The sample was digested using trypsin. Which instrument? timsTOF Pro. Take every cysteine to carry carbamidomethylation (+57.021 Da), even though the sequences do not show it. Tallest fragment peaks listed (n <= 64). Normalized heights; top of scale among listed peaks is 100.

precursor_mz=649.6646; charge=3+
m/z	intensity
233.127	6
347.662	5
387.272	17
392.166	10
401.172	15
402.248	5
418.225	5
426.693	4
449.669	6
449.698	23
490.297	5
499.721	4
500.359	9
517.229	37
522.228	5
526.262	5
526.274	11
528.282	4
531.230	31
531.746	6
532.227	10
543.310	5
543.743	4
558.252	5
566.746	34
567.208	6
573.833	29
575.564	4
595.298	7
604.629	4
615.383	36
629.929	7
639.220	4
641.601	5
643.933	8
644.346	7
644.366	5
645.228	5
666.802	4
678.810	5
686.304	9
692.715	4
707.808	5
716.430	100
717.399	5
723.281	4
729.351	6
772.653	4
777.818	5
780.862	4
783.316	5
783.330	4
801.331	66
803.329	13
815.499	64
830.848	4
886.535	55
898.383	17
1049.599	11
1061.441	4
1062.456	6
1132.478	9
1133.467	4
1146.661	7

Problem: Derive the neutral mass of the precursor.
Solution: Computed: 1945.972 Da. Method: (m/z − 1.00728) × 3.

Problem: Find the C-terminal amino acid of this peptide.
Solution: Arginine, symbol R.

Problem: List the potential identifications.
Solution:
  RPASNCDPYAVTDIIVR	99%

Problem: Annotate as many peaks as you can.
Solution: y3 = 387.27; b7-H2O^2 = 392.17; b7^2 = 401.17; b8^2 = 449.70; y4 = 500.36; b9-H2O^2 = 522.23; b5 = 526.27; b9^2 = 531.23; b10^2 = 566.75; y10^2 = 573.83; y5 = 615.38; internal PASNCD = 645.23; b12^2 = 666.80; b6 = 686.30; y6 = 716.43; b14^2 = 780.86; b7-H2O = 783.32; b7 = 801.33; y7 = 815.50; y8 = 886.54; b8 = 898.38; y9 = 1049.60; b9 = 1061.44; b10 = 1132.48; y10 = 1146.66

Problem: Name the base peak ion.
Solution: m/z 716.430 is assigned as y6, that is, the last 6 residues (TDIIVR), charge 1+.

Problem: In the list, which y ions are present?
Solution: y3, y4, y5, y6, y7, y8, y9 and y10.

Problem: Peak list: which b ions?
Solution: b5, b6, b7, b8, b9, b10, b12 and b14.